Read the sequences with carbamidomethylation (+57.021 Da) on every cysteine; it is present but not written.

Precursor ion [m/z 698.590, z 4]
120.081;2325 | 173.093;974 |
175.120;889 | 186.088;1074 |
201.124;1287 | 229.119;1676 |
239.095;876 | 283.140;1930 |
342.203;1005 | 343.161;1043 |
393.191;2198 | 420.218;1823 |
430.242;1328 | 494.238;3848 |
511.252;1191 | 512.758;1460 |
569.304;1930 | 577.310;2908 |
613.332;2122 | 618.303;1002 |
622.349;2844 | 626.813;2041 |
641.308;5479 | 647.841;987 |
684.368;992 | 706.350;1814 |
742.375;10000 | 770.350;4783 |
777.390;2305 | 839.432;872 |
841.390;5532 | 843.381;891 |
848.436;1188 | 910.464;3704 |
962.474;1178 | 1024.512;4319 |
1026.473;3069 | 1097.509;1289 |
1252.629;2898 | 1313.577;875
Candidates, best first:
  IRIDDEPANLDILDTAGQAEFTAM[Oxidation]R, probability 0.90
PTMs: oxidation on M24; Formula: C118H191N33O43S; Stretches of unproven order: I1-D5, D14-T15, G17-Q18, A23-M24
Annotated peaks:
120.081;2325 = F immonium | 173.093;974 = internal TA |
175.120;889 = y1 | 186.088;1074 = internal AN |
201.124;1287 = internal ID-CO | 229.119;1676 = internal ID |
239.095;876 = ? | 283.140;1930 = internal PAN |
342.203;1005 = internal LDI | 343.161;1043 = internal NLD |
393.191;2198 = y3 | 420.218;1823 = b7++ |
430.242;1328 = y4-CH4SO | 494.238;3848 = y4 |
511.252;1191 = internal PANLD | 512.758;1460 = b9++ |
569.304;1930 = b10++ | 577.310;2908 = y5-CH4SO |
613.332;2122 = b5 | 618.303;1002 = b11-NH3++ |
622.349;2844 = ? | 626.813;2041 = b11++ |
641.308;5479 = y5 | 647.841;987 = ? |
684.368;992 = ? | 706.350;1814 = y6-CH4SO |
742.375;10000 = b6 | 770.350;4783 = y6 |
777.390;2305 = y7-CH4SO | 839.432;872 = b7 |
841.390;5532 = y7 | 843.381;891 = ? |
848.436;1188 = ? | 910.464;3704 = b8 |
962.474;1178 = y9-CH4SO | 1024.512;4319 = b9 |
1026.473;3069 = y9 | 1097.509;1289 = y10 |
1252.629;2898 = b11 | 1313.577;875 = y12

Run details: Species: Homo sapiens. Enzyme: trypsin. Ions fragmented via HCD.